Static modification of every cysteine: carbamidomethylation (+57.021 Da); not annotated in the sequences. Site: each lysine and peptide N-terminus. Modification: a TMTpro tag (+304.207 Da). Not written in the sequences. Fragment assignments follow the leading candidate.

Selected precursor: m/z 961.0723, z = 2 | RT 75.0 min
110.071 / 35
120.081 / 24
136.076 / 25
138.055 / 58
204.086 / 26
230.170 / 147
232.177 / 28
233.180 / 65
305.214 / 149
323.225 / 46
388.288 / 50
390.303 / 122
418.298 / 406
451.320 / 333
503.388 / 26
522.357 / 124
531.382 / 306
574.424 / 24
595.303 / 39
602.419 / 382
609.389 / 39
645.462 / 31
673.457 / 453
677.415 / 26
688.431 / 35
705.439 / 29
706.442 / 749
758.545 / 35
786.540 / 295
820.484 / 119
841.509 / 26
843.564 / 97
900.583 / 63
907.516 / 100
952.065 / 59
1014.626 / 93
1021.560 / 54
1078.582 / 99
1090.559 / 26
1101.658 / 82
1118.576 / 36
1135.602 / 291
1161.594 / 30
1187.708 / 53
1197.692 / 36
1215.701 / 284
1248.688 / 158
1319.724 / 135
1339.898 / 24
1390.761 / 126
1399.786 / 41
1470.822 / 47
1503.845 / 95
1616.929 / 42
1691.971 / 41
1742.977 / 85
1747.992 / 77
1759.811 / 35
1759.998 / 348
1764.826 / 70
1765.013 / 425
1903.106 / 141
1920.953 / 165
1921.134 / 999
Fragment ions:
y1: 451.320
y2: 522.357
y3: 609.389
y4: 706.442
y5: 820.484
y6: 907.516
y7: 1021.560
y8: 1078.582
y9: 1135.602
y10: 1248.688
y11: 1319.724
y12: 1390.761
y13: 1503.845
b1: 418.298
b2: 531.382
b3: 602.419
b4: 673.457
b5: 786.540
b6: 843.564
b7: 900.583
b8: 1014.626
b9: 1101.658
b10: 1215.701
b12: 1399.786
b13: 1470.822
y4-H2O: 688.431
y9-NH3: 1118.576
b10-H2O: 1197.692
a1: 390.303
a2: 503.388
a3: 574.424
a4: 645.462
a5: 758.545
a10: 1187.708
precursor-H2O++: 952.065
precursor: 1921.134
tag ion: 305.214
Possible sequences:
1) LLAALGGNSNPSAK, probability 0.99
PTMs: only the fixed ones
Chemical formula: C72[13C]14H147N19[15N]4O25
Calculated mass: 1920.1290 Da
Precursor error: +0.6 ppm
Explained intensity: 76%
Cleavages seen: 13 of 13
Precursor neutral mass: 1920.130 Da
Stretches of unproven order: none

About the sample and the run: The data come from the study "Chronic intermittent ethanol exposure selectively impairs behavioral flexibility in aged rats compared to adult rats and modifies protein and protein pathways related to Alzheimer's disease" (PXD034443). Species sampled: Rattus norvegicus. Sample conditions: material: hippocampus; time: young adult (8 weeks old at start); tmt mix: ethanol gavage and water gavage rats; fraction: 24. Enzymatic digestion was performed using trypsin. The spectra were recorded on Q Exactive HF.